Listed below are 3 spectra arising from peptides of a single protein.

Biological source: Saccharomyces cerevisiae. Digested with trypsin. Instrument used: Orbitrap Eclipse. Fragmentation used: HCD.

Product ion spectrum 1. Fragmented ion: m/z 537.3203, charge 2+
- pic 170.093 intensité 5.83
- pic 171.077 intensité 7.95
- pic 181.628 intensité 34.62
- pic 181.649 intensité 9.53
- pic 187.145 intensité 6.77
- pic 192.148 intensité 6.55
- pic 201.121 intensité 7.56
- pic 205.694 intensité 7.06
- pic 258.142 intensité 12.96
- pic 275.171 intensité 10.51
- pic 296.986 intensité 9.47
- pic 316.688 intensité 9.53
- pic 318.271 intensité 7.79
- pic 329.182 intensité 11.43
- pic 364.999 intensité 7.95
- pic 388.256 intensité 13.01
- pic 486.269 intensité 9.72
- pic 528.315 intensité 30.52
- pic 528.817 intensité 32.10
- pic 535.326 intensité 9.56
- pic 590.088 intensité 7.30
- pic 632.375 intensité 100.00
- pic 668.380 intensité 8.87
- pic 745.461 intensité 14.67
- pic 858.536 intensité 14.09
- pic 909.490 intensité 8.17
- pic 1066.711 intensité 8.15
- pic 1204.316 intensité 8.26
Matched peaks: y2 +QK (275.171) | y3 +L (388.256) | y4 +F (535.326) | y5 +P (632.375) | y5++ (316.688) | y6 +L (745.461) | y7 +L (858.536) | b3 +QSL (329.182) | y2-NH3 (258.142) | b6-H2O (668.380) | p-H2O++ (528.315) | p-NH3++ (528.817) | internal PFLQ (486.269)
Likeliest peptide: QSLLPFLQK
Conf.: near certain
Alternatives: none close

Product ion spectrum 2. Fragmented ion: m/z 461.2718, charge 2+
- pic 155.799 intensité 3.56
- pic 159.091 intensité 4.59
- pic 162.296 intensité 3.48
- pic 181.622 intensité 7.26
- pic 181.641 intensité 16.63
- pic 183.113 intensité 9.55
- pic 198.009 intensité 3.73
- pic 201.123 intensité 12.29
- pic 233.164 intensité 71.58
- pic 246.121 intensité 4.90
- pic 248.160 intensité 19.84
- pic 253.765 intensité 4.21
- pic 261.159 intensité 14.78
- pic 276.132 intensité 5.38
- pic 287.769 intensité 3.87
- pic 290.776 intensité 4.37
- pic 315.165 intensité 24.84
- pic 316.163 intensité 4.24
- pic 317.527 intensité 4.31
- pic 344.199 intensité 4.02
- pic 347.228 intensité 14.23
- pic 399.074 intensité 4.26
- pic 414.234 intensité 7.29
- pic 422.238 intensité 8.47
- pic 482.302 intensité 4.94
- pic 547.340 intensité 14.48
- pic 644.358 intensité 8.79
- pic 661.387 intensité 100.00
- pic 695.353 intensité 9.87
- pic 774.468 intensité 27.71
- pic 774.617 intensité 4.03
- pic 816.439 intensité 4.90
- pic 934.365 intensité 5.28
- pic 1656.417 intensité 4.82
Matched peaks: y2 +TK (248.160) | y3 +V (347.228) | y5 +SL (547.340) | y6 +N (661.387) | y7 +L (774.468) | b2 +FL (261.159) | y6-NH3 (644.358) | a2 (233.164) | internal SL-H2O (183.113) | internal SL (201.123) | internal LNS (315.165) | internal NSLV (414.234)
Likeliest peptide: FLNSLVTK
Conf.: near certain
Alternatives: none close

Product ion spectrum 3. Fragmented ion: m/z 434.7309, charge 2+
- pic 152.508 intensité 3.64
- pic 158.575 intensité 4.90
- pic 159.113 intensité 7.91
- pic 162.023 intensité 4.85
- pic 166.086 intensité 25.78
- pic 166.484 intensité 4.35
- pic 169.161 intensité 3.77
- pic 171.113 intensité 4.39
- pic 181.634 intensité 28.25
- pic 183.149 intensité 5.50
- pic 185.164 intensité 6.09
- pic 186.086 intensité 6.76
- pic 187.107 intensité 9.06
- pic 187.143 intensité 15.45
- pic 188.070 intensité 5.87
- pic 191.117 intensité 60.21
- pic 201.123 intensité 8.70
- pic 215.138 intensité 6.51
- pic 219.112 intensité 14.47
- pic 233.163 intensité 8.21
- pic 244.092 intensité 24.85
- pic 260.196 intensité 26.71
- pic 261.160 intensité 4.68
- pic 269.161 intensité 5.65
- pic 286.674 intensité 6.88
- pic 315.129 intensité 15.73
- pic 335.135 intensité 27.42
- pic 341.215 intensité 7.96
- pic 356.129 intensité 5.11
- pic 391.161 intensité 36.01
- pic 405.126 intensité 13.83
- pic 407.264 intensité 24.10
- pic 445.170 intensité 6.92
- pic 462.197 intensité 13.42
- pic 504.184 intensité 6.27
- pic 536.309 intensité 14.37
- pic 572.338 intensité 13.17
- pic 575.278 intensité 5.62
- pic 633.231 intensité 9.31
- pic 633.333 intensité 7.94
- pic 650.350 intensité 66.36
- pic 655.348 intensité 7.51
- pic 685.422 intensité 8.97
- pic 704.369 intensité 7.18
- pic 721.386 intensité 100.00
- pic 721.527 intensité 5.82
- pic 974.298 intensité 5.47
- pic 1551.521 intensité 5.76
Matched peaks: y2 +LK (260.196) | y3 +F (407.264) | y4 +E (536.309) | y5 +N (650.350) | y6 +A (721.386) | b2 +FA (219.112) | b4 +NE (462.197) | b4-NH3 (445.170) | a2 (191.117) | internal AN (186.086) | internal FL-CO (233.163) | internal NE (244.092) | internal FL (261.160) | internal ANE (315.129) | internal NEF (391.161)
Likeliest peptide: FANEFLK
Conf.: near certain
Alternatives: none close

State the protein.
Vacuolar protein sorting-associated protein 41 (VPS41, P38959).

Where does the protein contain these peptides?
FLNSLVTK (539-546), QSLLPFLQK (814-822), FANEFLK (961-967).

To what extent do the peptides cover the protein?
That is 24 of 992 residues, so 2%.